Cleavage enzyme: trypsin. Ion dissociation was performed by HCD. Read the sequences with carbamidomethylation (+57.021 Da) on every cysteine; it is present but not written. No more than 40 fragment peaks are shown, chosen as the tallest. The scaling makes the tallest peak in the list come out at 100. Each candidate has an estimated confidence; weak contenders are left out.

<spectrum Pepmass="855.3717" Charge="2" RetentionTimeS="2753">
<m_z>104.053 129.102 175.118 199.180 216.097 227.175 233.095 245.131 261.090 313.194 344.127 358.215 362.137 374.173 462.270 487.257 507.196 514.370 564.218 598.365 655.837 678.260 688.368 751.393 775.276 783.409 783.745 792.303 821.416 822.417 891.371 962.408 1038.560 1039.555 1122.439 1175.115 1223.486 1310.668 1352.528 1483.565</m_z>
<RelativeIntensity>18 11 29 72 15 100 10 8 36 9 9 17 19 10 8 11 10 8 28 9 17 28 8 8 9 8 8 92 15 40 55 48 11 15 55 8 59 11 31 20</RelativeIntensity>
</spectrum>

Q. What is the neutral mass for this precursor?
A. Computed: 1708.729 Da. Method: (m/z − 1.00728) × 2.

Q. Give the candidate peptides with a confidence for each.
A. LLMETCAVNNGGCDR (99%)

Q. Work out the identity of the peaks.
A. 104.053 is immonium M; 175.118 is y_1; 199.180 is a_2; 227.175 is b_2; 233.095 is int(ME-CO); 245.131 is int(LM); 261.090 is int(ME); 344.127 is int(MET-H2O); 358.215 is b_3; 362.137 is int(MET); 374.173 is int(LME); 487.257 is b_4; 507.196 is y_4; 564.218 is y_5; 678.260 is y_6; 775.276 is y_7-NH3; 792.303 is y_7; 891.371 is y_8; 962.408 is y_9; 1122.439 is y_10; 1223.486 is y_11; 1352.528 is y_12; 1483.565 is y_13

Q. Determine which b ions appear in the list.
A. b2, b3 and b4.

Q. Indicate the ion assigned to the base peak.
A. m/z 227.175 is identified as b_2, representing the first 2 residues (LL), charge 1+.

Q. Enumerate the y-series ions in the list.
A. y1, y4, y5, y6, y7, y8, y9, y10, y11, y12 and y13.